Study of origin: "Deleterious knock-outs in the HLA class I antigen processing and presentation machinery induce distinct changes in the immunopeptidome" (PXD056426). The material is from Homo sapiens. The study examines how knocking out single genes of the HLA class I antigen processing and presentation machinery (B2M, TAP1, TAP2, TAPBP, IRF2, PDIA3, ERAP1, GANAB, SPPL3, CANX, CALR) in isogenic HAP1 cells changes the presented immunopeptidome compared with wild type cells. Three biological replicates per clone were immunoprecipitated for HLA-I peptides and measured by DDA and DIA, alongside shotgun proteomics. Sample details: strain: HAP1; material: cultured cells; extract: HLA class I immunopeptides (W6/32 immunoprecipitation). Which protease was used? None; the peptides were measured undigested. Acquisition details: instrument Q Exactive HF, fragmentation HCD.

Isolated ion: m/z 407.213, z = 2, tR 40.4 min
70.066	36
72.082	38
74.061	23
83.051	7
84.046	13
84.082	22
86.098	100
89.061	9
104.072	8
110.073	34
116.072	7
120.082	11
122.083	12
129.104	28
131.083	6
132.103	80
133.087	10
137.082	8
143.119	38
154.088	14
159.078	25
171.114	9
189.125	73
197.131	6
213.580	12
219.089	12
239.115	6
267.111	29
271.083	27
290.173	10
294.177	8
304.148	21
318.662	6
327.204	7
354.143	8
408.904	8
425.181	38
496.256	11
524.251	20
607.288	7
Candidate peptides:
1. HESAVTGL - confident
Monoisotopic mass: 812.4028 Da
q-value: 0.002
Precursor neutral mass: 812.411 Da
Ion assignments: {"132.103": "y1", "189.125": "y2", "290.173": "y3", "267.111": "b2", "354.143": "b3", "425.181": "b4", "524.251": "b5", "171.114": "y2-H2O", "607.288": "b6-H2O", "304.148": "b6-H2O 2+", "239.115": "a2", "496.256": "a5", "131.083": "SA-CO internal", "159.078": "SA internal", "72.082": "imm. V", "74.061": "imm. T", "84.046": "imm. E-H2O", "86.098": "imm. L/I", "110.073": "imm. H"}